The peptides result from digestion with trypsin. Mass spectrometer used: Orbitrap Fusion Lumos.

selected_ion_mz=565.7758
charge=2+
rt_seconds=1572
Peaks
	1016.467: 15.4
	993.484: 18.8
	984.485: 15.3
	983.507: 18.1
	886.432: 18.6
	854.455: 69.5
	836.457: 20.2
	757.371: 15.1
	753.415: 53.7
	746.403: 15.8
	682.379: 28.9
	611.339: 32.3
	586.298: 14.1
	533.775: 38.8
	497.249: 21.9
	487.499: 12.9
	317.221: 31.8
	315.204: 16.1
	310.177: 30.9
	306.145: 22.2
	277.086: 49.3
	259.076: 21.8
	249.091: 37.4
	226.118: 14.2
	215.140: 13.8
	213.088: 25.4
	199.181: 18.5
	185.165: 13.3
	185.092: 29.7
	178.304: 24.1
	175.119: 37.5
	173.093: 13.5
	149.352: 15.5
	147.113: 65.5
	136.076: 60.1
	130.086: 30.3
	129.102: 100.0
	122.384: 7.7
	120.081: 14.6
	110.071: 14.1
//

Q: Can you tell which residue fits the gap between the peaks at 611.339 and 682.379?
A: The separation is 71.040, consistent with alanine (A) at residue mass 71.037.

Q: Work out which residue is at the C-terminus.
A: K (lysine).

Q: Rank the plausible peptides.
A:
1. M[+15.9949]ETAASTLYK (prob. 99%)

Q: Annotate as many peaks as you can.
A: 129.10: y1-H2O | 130.09: y1-NH3 | 136.08: imm. Y | 147.11: y1 | 173.09: int TA | 213.09: b2-CH4SO | 215.14: int TL | 249.09: a2 | 259.08: b2-H2O | 277.09: b2 | 310.18: y2 | 533.78: precursor-CH4SO++ | 611.34: y5 | 682.38: y6 | 753.42: y7 | 757.37: b8-CH4SO | 836.46: y8-H2O | 983.51: y9

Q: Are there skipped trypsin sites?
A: Count: 0.

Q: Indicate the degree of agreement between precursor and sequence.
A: Calc. m/z 565.7735, error +4.0 ppm.

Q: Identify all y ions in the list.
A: y1, y2, y5, y6, y7 and y9.

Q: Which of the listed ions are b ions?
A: b2.